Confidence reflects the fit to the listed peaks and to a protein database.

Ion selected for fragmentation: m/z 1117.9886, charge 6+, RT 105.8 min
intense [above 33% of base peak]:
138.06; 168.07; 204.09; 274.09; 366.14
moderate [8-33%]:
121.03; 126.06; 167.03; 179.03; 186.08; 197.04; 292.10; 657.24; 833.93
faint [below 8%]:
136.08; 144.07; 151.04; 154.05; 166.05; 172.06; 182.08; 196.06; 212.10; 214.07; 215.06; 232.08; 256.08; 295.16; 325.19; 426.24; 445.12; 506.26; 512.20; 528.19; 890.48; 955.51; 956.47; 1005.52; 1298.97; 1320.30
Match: unknown

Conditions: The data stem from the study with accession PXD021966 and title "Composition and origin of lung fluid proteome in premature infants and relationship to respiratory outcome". Sample organism: Homo sapiens. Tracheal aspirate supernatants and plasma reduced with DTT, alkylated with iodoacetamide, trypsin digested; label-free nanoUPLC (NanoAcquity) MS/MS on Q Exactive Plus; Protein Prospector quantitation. enzyme=trypsin. Which fragmentation method? HCD.